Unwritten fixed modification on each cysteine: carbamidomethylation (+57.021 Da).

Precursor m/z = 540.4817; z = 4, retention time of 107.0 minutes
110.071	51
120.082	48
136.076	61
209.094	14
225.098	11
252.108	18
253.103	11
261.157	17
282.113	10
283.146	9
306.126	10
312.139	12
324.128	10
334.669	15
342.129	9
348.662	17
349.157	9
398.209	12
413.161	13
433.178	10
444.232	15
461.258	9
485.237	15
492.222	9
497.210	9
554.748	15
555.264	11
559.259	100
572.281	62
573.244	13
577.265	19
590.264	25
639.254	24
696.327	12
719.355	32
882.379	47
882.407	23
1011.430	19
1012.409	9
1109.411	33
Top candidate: RAFS[+79.9663]DHADEPAYFSSHNK 0.99
Molecular formula: C91H128N27O33P
Calculated monoisotopic mass: 2157.8905 Da
Intensity explained: 78%
Bonds covered: 9 of 17
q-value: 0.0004
Explained peaks: 110.071 -> Imm-H, 120.082 -> Imm-F, 136.076 -> Imm-Y, 225.098 -> internal-SH, 252.108 -> internal-HN, 261.157 -> y2, 342.129 -> internal-DEP, 348.662 -> b6-98(2+), 398.209 -> y3, 433.178 -> b7(2+), 444.232 -> b4-98, 485.237 -> y4, 554.748 -> b10-98(2+), 559.259 -> b5-98, 572.281 -> y5, 590.264 -> y10(2+), 639.254 -> b11(2+), 696.327 -> b6-98, 719.355 -> y6, 882.379 -> b8-98, 882.407 -> y7, 1011.430 -> b9-98, 1109.411 -> b9

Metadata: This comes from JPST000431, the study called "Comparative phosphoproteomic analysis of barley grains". The study asks how abscisic acid signalling through protein phosphorylation changes during after-ripening, when barley seed dormancy is lost. Phosphoproteomes of embryos from barley grains were compared. Experimental condition: organism: Hordeum vulgare; material: seed embryo; extract: phosphopeptide enrichment (HAMMOC). The protein sample was treated with trypsin for digestion. Mass spectrometer: TripleTOF 5600.